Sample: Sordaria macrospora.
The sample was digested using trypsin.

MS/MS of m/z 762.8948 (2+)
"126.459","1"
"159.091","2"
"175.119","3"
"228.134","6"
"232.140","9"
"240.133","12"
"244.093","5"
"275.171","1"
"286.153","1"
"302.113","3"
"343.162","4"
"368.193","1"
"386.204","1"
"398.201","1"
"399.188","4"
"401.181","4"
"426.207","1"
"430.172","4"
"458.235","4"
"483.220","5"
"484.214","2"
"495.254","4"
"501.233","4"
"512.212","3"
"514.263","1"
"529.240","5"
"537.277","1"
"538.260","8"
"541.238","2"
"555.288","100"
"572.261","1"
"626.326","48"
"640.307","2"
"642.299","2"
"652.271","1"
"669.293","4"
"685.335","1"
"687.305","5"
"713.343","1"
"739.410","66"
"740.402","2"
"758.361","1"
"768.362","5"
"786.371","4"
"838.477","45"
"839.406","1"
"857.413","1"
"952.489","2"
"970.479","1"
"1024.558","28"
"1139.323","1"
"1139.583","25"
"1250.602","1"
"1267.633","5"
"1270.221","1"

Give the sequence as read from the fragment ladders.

The neutral mass is 1523.775 Da for the 2+ precursor at m/z 762.8948.

The y-ion series, read from the C-terminus, with a start of 19.018 (water plus a proton):
y1 175.119: +156.101 = R
y2 232.140: +57.021 = G
y4 458.235: +226.095 = a gap that could be E + P
y5 555.288: +97.053 = P
y6 626.326: +71.038 = A
y7 739.410: +113.084 = L/I
y8 838.477: +99.067 = V
y9 1024.558: +186.081 = W
y10 1139.583: +115.025 = D
y11 1267.633: +128.050 = Q
Remainder from the last y ion to MH+: 257.15 = a gap that could be E + K, or R + T

b series from the N-terminal end, starting value H+ (1.007):
b? 386.204: +385.197 = a gap of unknown composition
b? 501.233: +115.029 = D
b? 687.305: +186.072 = W
b? 786.371: +99.066 = V

Result: <257.15>QDWVLAP<226.095>GR, incomplete where a mass is shown. L stands for leucine or isoleucine, which have the same mass.

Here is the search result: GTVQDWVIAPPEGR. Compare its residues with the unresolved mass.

The gap of 257.15 is GTV, calculated 257.138.
The gap of 226.095 is PE, calculated 226.095.
The peptide's calculated mass is 1523.773 Da.

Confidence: very strong
Peak labels: imm(W) = 159.091 | y1 = 175.119 | int VQ = 228.134 | y2 = 232.140 | b3-H2O = 240.133 | int QD = 244.093 | int WV = 286.153 | int DW = 302.113 | int VQD = 343.162 | b4-H2O = 368.193 | b4 = 386.204 | int DWV = 401.181 | int QDW = 430.172 | y4 = 458.235 | b5-H2O = 483.220 | b5 = 501.233 | int DWVI = 514.263 | int VQDW = 529.240 | y5-H2O = 537.277 | y5-NH3 = 538.260 | y5 = 555.288 | y6 = 626.326 | b6-H2O = 669.293 | b6 = 687.305 | y7 = 739.410 | b7-H2O = 768.362 | b7 = 786.371 | y8 = 838.477 | b9-H2O = 952.489 | y9 = 1024.558 | y10 = 1139.583 | y11 = 1267.633